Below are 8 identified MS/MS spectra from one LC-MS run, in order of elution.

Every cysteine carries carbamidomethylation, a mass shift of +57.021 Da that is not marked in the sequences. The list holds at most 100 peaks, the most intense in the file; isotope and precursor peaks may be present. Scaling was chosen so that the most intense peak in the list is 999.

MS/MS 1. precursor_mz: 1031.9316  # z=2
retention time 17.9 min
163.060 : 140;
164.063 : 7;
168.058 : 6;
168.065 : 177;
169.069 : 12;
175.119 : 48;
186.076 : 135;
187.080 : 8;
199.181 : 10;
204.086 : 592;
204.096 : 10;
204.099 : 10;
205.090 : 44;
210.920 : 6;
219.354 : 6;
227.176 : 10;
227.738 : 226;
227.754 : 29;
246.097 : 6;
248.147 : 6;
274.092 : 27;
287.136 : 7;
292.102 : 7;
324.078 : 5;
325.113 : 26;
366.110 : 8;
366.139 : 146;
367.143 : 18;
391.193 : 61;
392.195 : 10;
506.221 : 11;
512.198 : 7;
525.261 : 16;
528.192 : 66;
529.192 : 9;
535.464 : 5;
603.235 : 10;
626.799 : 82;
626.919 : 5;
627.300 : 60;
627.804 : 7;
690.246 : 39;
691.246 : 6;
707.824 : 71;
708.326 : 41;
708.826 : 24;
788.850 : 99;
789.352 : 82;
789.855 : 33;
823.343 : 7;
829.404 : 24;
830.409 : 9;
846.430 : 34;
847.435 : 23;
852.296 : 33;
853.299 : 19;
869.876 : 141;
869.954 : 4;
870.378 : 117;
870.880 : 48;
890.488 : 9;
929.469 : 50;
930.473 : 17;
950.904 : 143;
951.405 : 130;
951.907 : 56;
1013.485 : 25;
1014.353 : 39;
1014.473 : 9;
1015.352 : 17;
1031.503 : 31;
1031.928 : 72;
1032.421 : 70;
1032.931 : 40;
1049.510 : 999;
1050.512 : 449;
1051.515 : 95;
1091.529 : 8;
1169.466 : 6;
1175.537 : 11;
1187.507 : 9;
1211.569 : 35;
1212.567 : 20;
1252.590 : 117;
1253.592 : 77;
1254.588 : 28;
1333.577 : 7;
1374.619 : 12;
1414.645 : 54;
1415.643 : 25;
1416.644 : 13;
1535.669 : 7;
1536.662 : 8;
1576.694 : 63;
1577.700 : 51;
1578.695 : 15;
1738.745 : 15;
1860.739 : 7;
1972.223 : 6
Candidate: LLN(HexNAc2Hex5)DSER
Conf.: strong, 90%
PTMs: an N-glycan of composition HexNAc2Hex5 on N3; Calculated monoisotopic mass: 2061.8472 Da; Bond coverage: 4 of 6; Residues whose order the peaks leave open: S5-E6
What each peak is: 175.119 (y(1)), 391.193 (y(3)), 506.221 (y(4)), 227.176 (b(2)), 603.235 (y(5)-NH3), 525.261 (b(5)-H2O), 168.065 (HexNAc-2H2O oxonium), 186.076 (HexNAc-H2O oxonium), 204.086 (HexNAc oxonium), 366.139 (HexHexNAc oxonium), 528.192 (Hex2HexNAc oxonium), 626.799 (Y2²⁺), 707.824 (Y3²⁺), 788.850 (Y4²⁺), 846.430 (Y0), 869.876 (Y5²⁺), 1049.510 (Y1), 1252.590 (Y2), 1414.645 (Y3), 1576.694 (Y4), 1738.745 (Y5), 1031.928 (precursor²⁺), 169.069 (HexNAc-2H2O oxonium 13C), 187.080 (HexNAc-H2O oxonium 13C), 205.090 (HexNAc oxonium 13C), 367.143 (HexHexNAc oxonium 13C), 392.195 (y(3) 13C), 529.192 (Hex2HexNAc oxonium 13C), 627.300 (Y2²⁺ 13C), 627.804 (Y2²⁺ 13C2), 708.326 (Y3²⁺ 13C), 708.826 (Y3²⁺ 13C2), 789.352 (Y4²⁺ 13C), 789.855 (Y4²⁺ 13C2), 847.435 (Y0 13C), 870.378 (Y5²⁺ 13C), 870.880 (Y5²⁺ 13C2), 1032.421 (precursor²⁺ 13C), 1032.931 (precursor²⁺ 13C2), 1050.512 (Y1 13C), 1051.515 (Y1 13C2), 1253.592 (Y2 13C), 1254.588 (Y2 13C2), 1415.643 (Y3 13C), 1416.644 (Y3 13C2), 1577.700 (Y4 13C), 1578.695 (Y4 13C2)

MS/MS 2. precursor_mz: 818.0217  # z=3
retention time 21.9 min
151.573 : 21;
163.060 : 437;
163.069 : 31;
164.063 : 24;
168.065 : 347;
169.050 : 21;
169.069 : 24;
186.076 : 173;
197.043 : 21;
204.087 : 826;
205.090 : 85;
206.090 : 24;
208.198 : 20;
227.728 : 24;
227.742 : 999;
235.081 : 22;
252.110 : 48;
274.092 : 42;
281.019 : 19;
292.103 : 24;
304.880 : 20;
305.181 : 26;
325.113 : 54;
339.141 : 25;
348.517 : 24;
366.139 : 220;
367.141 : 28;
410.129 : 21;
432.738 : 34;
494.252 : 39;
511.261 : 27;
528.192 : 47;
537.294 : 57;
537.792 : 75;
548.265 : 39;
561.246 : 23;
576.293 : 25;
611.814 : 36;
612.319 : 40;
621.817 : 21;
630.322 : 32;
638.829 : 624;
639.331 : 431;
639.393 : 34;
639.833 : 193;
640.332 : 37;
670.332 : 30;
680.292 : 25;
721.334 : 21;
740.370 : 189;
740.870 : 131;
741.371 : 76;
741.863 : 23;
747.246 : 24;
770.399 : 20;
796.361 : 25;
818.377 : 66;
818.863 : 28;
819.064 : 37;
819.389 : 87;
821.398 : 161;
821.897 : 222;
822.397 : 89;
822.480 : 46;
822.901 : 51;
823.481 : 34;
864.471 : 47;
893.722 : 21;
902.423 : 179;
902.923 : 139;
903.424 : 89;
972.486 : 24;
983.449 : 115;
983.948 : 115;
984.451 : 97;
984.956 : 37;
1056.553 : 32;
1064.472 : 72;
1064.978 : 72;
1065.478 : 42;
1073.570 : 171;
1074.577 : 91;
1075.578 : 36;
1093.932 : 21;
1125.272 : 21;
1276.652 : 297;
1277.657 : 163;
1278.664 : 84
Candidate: NHSLAFVGTK, glycosylated (about 1378 Da of glycan, composition uncertain)
Conf.: strong, 90%
What each peak is: 305.181 (y(3)), 822.480 (y(8)), 252.110 (b(2)), 339.141 (b(3)), 670.332 (b(6)), 235.081 (b(2)-NH3), 168.065 (HexNAc-2H2O oxonium), 186.076 (HexNAc-H2O oxonium), 204.087 (HexNAc oxonium), 366.139 (HexHexNAc oxonium), 528.192 (Hex2HexNAc oxonium), 537.294 (Y0²⁺), 638.829 (Y1²⁺), 740.370 (Y2²⁺), 821.398 (Y3²⁺), 902.423 (Y4²⁺), 983.449 (Y5²⁺), 1073.570 (Y0), 1276.652 (Y1), 169.069 (HexNAc-2H2O oxonium 13C), 205.090 (HexNAc oxonium 13C), 367.141 (HexHexNAc oxonium 13C), 537.792 (Y0²⁺ 13C), 639.331 (Y1²⁺ 13C), 639.833 (Y1²⁺ 13C2), 640.332 (Y1²⁺ 13C3), 740.870 (Y2²⁺ 13C), 741.371 (Y2²⁺ 13C2), 821.897 (Y3²⁺ 13C), 822.397 (Y3²⁺ 13C2), 822.901 (Y3²⁺ 13C3), 823.481 (y(8) 13C), 902.923 (Y4²⁺ 13C), 903.424 (Y4²⁺ 13C2), 983.948 (Y5²⁺ 13C), 984.451 (Y5²⁺ 13C2), 984.956 (Y5²⁺ 13C3), 1074.577 (Y0 13C), 1075.578 (Y0 13C2), 1277.657 (Y1 13C), 1278.664 (Y1 13C2)

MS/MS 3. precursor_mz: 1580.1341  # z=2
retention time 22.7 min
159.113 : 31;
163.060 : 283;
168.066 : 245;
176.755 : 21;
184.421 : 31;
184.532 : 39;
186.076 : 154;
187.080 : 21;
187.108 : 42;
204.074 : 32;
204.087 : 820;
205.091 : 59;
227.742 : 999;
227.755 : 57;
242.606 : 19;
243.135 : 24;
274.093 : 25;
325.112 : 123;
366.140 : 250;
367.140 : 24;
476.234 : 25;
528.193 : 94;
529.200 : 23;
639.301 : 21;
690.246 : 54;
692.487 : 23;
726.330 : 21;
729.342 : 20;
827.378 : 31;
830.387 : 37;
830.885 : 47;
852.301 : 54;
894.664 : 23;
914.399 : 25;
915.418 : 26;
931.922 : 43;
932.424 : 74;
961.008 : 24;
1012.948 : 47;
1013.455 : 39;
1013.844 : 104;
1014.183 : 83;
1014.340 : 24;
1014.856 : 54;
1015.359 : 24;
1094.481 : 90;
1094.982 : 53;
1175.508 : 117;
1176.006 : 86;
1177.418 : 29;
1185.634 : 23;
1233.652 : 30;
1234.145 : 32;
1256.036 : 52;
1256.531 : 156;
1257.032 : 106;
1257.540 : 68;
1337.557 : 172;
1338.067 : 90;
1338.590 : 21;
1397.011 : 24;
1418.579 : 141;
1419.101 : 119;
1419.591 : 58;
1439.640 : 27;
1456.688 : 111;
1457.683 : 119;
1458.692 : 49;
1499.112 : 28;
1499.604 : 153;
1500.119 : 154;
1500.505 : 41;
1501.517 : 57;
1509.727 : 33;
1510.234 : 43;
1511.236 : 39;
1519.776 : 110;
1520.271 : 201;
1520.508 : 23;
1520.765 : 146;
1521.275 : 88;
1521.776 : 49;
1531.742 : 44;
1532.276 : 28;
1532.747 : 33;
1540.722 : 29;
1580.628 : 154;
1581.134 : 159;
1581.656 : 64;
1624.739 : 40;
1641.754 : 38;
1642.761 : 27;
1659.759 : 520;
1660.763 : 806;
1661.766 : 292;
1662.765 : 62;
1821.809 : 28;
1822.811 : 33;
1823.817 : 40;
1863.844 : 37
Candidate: SVLEN(HexNAc2Hex8)STSYEEAK
Conf.: strong, 90%
PTMs: an N-glycan of composition HexNAc2Hex8 on N5; Calculated monoisotopic mass: 3158.2543 Da; Bond coverage: 6 of 12; Residues whose order the peaks leave open: S1-V2, L3-N5, E10-K13
What each peak is: 476.234 (y(4)), 639.301 (y(5)), 726.330 (y(6)), 827.378 (y(7)), 914.399 (y(8)), 187.108 (b(2)), 159.113 (a(2)), 168.066 (HexNAc-2H2O oxonium), 186.076 (HexNAc-H2O oxonium), 204.087 (HexNAc oxonium), 366.140 (HexHexNAc oxonium), 528.193 (Hex2HexNAc oxonium), 830.387 (Y1²⁺), 931.922 (Y2²⁺), 1012.948 (Y3²⁺), 1456.688 (Y0), 1659.759 (Y1), 187.080 (HexNAc-H2O oxonium 13C), 205.091 (HexNAc oxonium 13C), 367.140 (HexHexNAc oxonium 13C), 529.200 (Hex2HexNAc oxonium 13C), 830.885 (Y1²⁺ 13C), 932.424 (Y2²⁺ 13C), 1013.455 (Y3²⁺ 13C), 1457.683 (Y0 13C), 1458.692 (Y0 13C2), 1660.763 (Y1 13C), 1661.766 (Y1 13C2), 1662.765 (Y1 13C3)

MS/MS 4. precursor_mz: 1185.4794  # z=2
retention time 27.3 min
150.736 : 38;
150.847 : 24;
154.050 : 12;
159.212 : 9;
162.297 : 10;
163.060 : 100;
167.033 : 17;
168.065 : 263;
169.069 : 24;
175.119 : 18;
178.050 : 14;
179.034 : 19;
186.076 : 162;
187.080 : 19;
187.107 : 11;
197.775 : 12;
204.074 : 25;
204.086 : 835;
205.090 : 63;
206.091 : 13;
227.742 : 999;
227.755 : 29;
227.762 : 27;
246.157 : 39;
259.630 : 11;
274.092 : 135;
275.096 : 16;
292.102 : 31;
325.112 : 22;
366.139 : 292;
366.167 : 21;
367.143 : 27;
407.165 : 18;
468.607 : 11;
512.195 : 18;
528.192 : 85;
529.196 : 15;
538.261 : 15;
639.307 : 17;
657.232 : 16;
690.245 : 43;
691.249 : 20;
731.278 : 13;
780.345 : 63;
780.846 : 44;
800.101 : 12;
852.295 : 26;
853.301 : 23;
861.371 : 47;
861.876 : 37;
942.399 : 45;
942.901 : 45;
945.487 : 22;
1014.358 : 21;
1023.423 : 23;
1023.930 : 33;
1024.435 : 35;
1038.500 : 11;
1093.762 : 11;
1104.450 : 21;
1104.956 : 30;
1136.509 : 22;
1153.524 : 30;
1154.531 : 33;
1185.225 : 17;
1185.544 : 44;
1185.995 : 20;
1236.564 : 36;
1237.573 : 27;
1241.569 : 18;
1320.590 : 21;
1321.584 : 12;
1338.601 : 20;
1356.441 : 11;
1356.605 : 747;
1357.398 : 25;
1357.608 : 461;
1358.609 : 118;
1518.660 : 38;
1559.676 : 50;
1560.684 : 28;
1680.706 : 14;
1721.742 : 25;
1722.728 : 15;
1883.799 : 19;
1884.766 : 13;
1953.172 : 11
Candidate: DVNWTYEAR carrying about 1216 Da of N-glycan of unsettled composition
Conf.: strong, 90%
What each peak is: 175.119 (y(1)), 246.157 (y(2)), 538.261 (y(4)), 639.307 (y(5)), 1038.500 (y(8)), 187.107 (a(2)), 168.065 (HexNAc-2H2O oxonium), 186.076 (HexNAc-H2O oxonium), 204.086 (HexNAc oxonium), 366.139 (HexHexNAc oxonium), 528.192 (Hex2HexNAc oxonium), 780.345 (Y2²⁺), 861.371 (Y3²⁺), 942.399 (Y4²⁺), 1023.423 (Y5²⁺), 1153.524 (Y0), 1356.605 (Y1), 1559.676 (Y2), 1721.742 (Y3), 1883.799 (Y4), 169.069 (HexNAc-2H2O oxonium 13C), 187.080 (HexNAc-H2O oxonium 13C), 205.090 (HexNAc oxonium 13C), 206.091 (HexNAc oxonium 13C2), 367.143 (HexHexNAc oxonium 13C), 529.196 (Hex2HexNAc oxonium 13C), 780.846 (Y2²⁺ 13C), 861.876 (Y3²⁺ 13C), 942.901 (Y4²⁺ 13C), 1023.930 (Y5²⁺ 13C), 1024.435 (Y5²⁺ 13C2), 1154.531 (Y0 13C), 1357.608 (Y1 13C), 1358.609 (Y1 13C2), 1560.684 (Y2 13C)

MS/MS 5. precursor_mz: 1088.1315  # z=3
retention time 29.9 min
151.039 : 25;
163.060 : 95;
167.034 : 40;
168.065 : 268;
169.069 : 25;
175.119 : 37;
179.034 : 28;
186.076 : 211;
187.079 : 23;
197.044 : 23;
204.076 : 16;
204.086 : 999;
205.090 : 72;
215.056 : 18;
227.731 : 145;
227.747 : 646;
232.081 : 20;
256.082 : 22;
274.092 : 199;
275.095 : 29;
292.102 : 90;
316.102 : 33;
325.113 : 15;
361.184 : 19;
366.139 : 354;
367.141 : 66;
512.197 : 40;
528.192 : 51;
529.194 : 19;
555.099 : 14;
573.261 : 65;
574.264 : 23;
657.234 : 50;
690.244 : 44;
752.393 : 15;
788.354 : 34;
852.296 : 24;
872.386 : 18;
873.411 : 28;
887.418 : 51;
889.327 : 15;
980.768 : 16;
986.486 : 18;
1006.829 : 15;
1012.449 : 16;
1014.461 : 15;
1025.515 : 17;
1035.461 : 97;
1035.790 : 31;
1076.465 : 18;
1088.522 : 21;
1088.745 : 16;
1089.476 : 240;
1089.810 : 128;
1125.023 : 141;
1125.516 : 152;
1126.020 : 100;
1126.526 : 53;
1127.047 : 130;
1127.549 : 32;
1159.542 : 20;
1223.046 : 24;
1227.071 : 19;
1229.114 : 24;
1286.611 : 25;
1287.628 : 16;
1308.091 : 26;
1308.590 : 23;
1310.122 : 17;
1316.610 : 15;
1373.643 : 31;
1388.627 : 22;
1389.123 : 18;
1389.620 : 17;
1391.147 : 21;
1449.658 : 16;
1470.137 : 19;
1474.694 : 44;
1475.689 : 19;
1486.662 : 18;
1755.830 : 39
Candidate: SDGVNVTGGCLVVSQPDADR plus an N-glycan near 1216 Da; its composition is open
Conf.: strong, 90%
What each peak is: 175.119 (y(1)), 361.184 (y(3)), 573.261 (y(5)), 788.354 (y(7)), 887.418 (y(8)), 986.486 (y(9)), 1316.610 (y(12)), 1373.643 (y(13)), 1474.694 (y(14)), 1159.542 (b(12)), 168.065 (HexNAc-2H2O oxonium), 186.076 (HexNAc-H2O oxonium), 204.086 (HexNAc oxonium), 366.139 (HexHexNAc oxonium), 528.192 (Hex2HexNAc oxonium), 1125.023 (Y1²⁺), 1388.627 (Y4²⁺), 169.069 (HexNAc-2H2O oxonium 13C), 187.079 (HexNAc-H2O oxonium 13C), 205.090 (HexNAc oxonium 13C), 367.141 (HexHexNAc oxonium 13C), 529.194 (Hex2HexNAc oxonium 13C), 574.264 (y(5) 13C), 1125.516 (Y1²⁺ 13C), 1126.020 (Y1²⁺ 13C2), 1126.526 (Y1²⁺ 13C3), 1389.123 (Y4²⁺ 13C), 1389.620 (Y4²⁺ 13C2), 1475.689 (y(14) 13C)

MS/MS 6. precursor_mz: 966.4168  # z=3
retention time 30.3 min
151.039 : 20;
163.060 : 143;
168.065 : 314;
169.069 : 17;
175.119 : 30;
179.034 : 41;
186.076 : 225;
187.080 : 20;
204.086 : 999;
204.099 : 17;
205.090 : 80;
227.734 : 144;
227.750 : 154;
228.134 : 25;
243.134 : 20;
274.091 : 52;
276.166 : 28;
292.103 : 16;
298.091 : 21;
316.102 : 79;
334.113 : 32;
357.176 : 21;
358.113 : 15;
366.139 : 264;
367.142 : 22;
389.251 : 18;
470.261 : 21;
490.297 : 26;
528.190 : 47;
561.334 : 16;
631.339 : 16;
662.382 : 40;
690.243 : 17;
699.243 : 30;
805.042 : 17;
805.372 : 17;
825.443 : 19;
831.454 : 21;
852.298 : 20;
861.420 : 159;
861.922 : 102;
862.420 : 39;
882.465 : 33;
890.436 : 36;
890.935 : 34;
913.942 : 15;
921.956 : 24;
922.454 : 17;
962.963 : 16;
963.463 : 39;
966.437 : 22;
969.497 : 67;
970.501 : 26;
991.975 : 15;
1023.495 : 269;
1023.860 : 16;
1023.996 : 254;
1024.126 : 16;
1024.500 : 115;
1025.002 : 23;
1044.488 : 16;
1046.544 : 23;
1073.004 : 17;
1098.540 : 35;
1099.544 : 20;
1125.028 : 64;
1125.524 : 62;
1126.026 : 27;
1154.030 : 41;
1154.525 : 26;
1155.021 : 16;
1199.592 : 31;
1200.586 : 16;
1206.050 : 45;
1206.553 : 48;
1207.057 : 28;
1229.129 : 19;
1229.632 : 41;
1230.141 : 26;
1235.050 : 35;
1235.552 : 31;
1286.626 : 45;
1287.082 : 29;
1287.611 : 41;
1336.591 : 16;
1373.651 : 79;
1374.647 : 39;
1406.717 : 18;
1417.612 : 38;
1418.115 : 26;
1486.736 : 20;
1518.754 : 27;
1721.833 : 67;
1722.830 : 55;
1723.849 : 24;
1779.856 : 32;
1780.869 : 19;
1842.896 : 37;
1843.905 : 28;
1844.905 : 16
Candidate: VQNMSQSIEVLDR carrying about 1378 Da of N-glycan of unsettled composition
Conf.: strong, 90%
What each peak is: 175.119 (y(1)), 631.339 (y(5)), 831.454 (y(7)), 1046.544 (y(9)), 228.134 (b(2)), 168.065 (HexNAc-2H2O oxonium), 186.076 (HexNAc-H2O oxonium), 204.086 (HexNAc oxonium), 366.139 (HexHexNAc oxonium), 528.190 (Hex2HexNAc oxonium), 861.420 (Y1²⁺), 962.963 (Y2²⁺), 1518.754 (Y0), 1721.833 (Y1), 243.134 (internal-IE), 169.069 (HexNAc-2H2O oxonium 13C), 187.080 (HexNAc-H2O oxonium 13C), 205.090 (HexNAc oxonium 13C), 367.142 (HexHexNAc oxonium 13C), 861.922 (Y1²⁺ 13C), 862.420 (Y1²⁺ 13C2), 1722.830 (Y1 13C)

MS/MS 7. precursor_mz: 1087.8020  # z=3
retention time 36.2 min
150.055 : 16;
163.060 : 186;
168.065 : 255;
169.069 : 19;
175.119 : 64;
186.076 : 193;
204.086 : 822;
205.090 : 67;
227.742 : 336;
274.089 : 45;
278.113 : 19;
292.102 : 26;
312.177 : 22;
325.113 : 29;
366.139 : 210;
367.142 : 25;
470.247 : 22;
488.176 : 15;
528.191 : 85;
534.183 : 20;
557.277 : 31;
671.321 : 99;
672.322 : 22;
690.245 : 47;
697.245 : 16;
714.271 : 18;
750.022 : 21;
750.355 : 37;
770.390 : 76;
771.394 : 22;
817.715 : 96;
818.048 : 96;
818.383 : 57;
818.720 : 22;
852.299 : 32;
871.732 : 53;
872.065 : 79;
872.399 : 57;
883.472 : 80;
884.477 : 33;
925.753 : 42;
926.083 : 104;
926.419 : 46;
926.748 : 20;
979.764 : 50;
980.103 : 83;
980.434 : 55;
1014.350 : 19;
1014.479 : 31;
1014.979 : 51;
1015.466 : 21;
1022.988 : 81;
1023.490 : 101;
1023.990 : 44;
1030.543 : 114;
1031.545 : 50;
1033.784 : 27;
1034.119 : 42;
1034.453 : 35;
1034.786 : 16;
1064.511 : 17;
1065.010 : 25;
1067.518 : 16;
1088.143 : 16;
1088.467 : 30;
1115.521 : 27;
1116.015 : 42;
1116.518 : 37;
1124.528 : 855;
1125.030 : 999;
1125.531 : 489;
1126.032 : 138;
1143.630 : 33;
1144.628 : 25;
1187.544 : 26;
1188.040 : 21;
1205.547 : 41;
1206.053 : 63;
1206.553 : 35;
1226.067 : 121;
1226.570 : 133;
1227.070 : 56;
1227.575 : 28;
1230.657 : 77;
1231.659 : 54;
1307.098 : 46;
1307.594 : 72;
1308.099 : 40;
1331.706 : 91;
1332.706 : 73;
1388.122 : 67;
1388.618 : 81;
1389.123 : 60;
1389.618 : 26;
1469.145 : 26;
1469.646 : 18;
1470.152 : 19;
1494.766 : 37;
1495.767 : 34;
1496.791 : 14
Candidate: DGTYNYTSLFLVNSSAHR with an N-glycan of about 1216 Da, composition not settled
Conf.: strong, 90%
What each peak is: 175.119 (y(1)), 312.177 (y(2)), 470.247 (y(4)), 557.277 (y(5)), 671.321 (y(6)), 770.390 (y(7)), 883.472 (y(8)), 1030.543 (y(9)), 1143.630 (y(10)), 1230.657 (y(11)), 1331.706 (y(12)), 1494.766 (y(13)), 714.271 (b(6)), 534.183 (b(5)-NH3), 697.245 (b(6)-NH3), 168.065 (HexNAc-2H2O oxonium), 186.076 (HexNAc-H2O oxonium), 204.086 (HexNAc oxonium), 366.139 (HexHexNAc oxonium), 528.191 (Hex2HexNAc oxonium), 750.022 (Y1³⁺), 817.715 (Y2³⁺), 871.732 (Y3³⁺), 925.753 (Y4³⁺), 979.764 (Y5³⁺), 1022.988 (Y0²⁺), 1124.528 (Y1²⁺), 1226.067 (Y2²⁺), 1307.098 (Y3²⁺), 1388.122 (Y4²⁺), 1469.145 (Y5²⁺), 278.113 (internal-YN), 169.069 (HexNAc-2H2O oxonium 13C), 205.090 (HexNAc oxonium 13C), 367.142 (HexHexNAc oxonium 13C), 672.322 (y(6) 13C), 750.355 (Y1³⁺ 13C), 771.394 (y(7) 13C), 818.048 (Y2³⁺ 13C), 818.383 (Y2³⁺ 13C2), 818.720 (Y2³⁺ 13C3), 872.065 (Y3³⁺ 13C), 872.399 (Y3³⁺ 13C2), 884.477 (y(8) 13C), 926.083 (Y4³⁺ 13C), 926.419 (Y4³⁺ 13C2), 926.748 (Y4³⁺ 13C3), 980.103 (Y5³⁺ 13C), 980.434 (Y5³⁺ 13C2), 1023.490 (Y0²⁺ 13C), 1023.990 (Y0²⁺ 13C2), 1031.545 (y(9) 13C), 1125.030 (Y1²⁺ 13C), 1125.531 (Y1²⁺ 13C2), 1126.032 (Y1²⁺ 13C3), 1144.628 (y(10) 13C), 1226.570 (Y2²⁺ 13C), 1227.070 (Y2²⁺ 13C2), 1227.575 (Y2²⁺ 13C3), 1231.659 (y(11) 13C), 1307.594 (Y3²⁺ 13C), 1308.099 (Y3²⁺ 13C2), 1332.706 (y(12) 13C), 1388.618 (Y4²⁺ 13C), 1389.123 (Y4²⁺ 13C2), 1389.618 (Y4²⁺ 13C3), 1469.646 (Y5²⁺ 13C), 1470.152 (Y5²⁺ 13C2), 1495.767 (y(13) 13C)

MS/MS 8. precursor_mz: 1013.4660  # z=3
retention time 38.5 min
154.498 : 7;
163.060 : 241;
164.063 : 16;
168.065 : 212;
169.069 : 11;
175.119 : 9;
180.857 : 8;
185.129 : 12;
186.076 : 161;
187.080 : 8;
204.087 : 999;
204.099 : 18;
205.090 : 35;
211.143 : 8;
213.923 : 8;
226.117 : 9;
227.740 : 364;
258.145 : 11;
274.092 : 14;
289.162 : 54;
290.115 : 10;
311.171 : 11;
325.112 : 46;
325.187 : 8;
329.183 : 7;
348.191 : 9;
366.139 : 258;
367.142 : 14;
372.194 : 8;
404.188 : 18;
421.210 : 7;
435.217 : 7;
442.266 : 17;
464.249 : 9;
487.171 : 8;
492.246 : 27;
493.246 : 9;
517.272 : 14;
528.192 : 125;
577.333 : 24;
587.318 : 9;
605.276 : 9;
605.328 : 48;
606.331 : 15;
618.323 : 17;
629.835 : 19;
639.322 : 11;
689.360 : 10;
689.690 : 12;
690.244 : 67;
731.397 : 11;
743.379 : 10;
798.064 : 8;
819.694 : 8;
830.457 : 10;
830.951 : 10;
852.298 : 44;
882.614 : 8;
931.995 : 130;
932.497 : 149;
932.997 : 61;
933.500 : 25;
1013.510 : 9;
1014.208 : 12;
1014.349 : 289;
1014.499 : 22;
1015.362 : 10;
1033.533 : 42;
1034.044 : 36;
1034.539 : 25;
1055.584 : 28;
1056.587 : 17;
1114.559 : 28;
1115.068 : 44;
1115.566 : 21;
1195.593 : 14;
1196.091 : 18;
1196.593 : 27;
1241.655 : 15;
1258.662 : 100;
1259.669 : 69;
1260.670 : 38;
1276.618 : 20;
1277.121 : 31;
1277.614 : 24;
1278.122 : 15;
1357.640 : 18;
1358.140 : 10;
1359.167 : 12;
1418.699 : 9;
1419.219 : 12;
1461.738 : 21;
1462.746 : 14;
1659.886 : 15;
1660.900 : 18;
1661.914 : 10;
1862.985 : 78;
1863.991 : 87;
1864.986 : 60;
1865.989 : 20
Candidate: LAYSGIPLN(HexNAc2Hex6)LTLDNR
Conf.: strong, 90%
PTMs: an N-glycan of composition HexNAc2Hex6 on N9; Calculated monoisotopic mass: 3037.3749 Da; Bond coverage: 8 of 14; Residues whose order the peaks leave open: L1-A2, Y3-G5, P7-N9, N14-R15
What each peak is: 289.162 (y(2)), 404.188 (y(3)), 517.272 (y(4)), 618.323 (y(5)), 731.397 (y(6)), 1055.584 (y(9)), 185.129 (b(2)), 492.246 (b(5)), 605.328 (b(6)), 464.249 (a(5)), 577.333 (a(6)), 168.065 (HexNAc-2H2O oxonium), 186.076 (HexNAc-H2O oxonium), 204.087 (HexNAc oxonium), 366.139 (HexHexNAc oxonium), 528.192 (Hex2HexNAc oxonium), 689.360 (Y2³⁺), 931.995 (Y1²⁺), 1033.533 (Y2²⁺), 1114.559 (Y3²⁺), 1195.593 (Y4²⁺), 1276.618 (Y5²⁺), 1862.985 (Y1), 211.143 (internal-IP), 258.145 (internal-SGI), 311.171 (internal-NLT-H2O), 325.187 (internal-PLN), 329.183 (internal-NLT), 421.210 (internal-YSGI), 442.266 (internal-LNLT), 169.069 (HexNAc-2H2O oxonium 13C), 187.080 (HexNAc-H2O oxonium 13C), 205.090 (HexNAc oxonium 13C), 367.142 (HexHexNAc oxonium 13C), 493.246 (b(5) 13C), 606.331 (b(6) 13C), 689.690 (Y2³⁺ 13C), 932.497 (Y1²⁺ 13C), 932.997 (Y1²⁺ 13C2), 933.500 (Y1²⁺ 13C3), 1034.044 (Y2²⁺ 13C), 1034.539 (Y2²⁺ 13C2), 1056.587 (y(9) 13C), 1115.068 (Y3²⁺ 13C), 1115.566 (Y3²⁺ 13C2), 1196.091 (Y4²⁺ 13C), 1196.593 (Y4²⁺ 13C2), 1277.121 (Y5²⁺ 13C), 1277.614 (Y5²⁺ 13C2), 1278.122 (Y5²⁺ 13C3), 1863.991 (Y1 13C), 1864.986 (Y1 13C2), 1865.989 (Y1 13C3)

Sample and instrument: The proteins underwent trypsin digestion. Fragmentation: HCD.